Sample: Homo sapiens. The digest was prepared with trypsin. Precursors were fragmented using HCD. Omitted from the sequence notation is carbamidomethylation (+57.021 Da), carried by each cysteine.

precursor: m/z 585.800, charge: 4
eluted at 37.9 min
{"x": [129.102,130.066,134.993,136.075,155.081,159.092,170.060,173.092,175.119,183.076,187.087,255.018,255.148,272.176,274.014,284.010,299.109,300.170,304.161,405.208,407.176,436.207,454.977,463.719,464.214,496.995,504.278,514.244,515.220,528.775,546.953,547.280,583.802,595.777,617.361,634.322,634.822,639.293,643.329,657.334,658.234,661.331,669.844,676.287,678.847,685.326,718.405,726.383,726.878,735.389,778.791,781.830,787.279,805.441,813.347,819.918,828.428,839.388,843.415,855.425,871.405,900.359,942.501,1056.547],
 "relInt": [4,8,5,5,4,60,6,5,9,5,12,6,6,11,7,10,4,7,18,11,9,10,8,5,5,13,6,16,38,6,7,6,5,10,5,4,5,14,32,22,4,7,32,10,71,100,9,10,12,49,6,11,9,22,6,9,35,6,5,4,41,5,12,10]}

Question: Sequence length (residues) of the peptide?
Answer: Its length is 20 residues.

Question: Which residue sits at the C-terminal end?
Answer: R, arginine.

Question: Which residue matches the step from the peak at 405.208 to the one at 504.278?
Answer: The spacing comes out at 99.070. That corresponds to valine (V), residue mass 99.068.

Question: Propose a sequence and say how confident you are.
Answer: RENDAVWLATQNHSTLVTER (confidence 0.99)

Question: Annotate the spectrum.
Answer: 155.081 is int AT-H2O, 159.092 is imm(W), 173.092 is int AT, 175.119 is y1, 272.176 is int WL-CO, 300.170 is int WL, 304.161 is y2, 405.208 is y3, 436.207 is b7^2+, 504.278 is y4, 515.220 is b4, 528.775 is y9^2+, 583.802 is y10-H2O^2+, 617.361 is y5, 634.322 is y11-H2O^2+, 634.822 is y11-H2O^2+ 13C, 643.329 is y11^2+, 657.334 is a6, 669.844 is y12-H2O^2+, 678.847 is y12^2+, 685.326 is b6, 718.405 is y6, 726.383 is y13-H2O^2+, 726.878 is y13-NH3^2+, 735.389 is y13^2+, 805.441 is y7, 819.918 is y14-NH3^2+, 828.428 is y14^2+, 843.415 is a7, 871.405 is b7, 942.501 is y8, 1056.547 is y9

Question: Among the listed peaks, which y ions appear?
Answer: y1, y2, y3, y4, y5, y6, y7, y8, y9, y11, y12, y13 and y14.

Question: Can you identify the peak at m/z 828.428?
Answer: m/z 828.428 = y14^2+; the last 14 residues (WLATQNHSTLVTER), charge 2+.

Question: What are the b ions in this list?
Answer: b4, b6 and b7.

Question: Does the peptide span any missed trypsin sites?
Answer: The count is 1, after R1.